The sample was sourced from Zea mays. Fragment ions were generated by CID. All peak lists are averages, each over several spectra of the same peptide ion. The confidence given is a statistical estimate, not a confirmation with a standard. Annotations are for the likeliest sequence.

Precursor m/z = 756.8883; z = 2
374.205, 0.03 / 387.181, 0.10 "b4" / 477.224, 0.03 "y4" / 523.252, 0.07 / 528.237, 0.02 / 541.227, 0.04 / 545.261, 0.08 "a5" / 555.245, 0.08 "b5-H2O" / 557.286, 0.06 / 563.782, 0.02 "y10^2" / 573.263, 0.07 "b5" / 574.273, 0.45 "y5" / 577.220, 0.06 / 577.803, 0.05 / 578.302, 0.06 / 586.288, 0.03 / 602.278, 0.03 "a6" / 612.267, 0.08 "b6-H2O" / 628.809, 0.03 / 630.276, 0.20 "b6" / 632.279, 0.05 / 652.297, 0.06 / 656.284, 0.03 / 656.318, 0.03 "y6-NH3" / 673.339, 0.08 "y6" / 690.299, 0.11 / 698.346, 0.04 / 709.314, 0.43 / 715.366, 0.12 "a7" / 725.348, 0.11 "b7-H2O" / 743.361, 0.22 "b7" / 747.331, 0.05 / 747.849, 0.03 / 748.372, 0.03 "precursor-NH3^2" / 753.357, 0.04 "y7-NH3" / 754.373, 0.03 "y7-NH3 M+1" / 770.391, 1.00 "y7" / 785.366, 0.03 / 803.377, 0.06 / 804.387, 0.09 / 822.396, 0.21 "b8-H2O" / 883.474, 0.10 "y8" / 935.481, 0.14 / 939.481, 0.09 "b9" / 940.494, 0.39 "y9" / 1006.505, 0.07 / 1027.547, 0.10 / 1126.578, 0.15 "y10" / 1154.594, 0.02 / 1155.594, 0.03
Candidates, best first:
#1 ASVEWGIPVPNDTK 99%
Elemental formula: C68H105N17O22; Cleavages seen: 7 of 13; Residues whose order the peaks leave open: A1-E4, N11-K14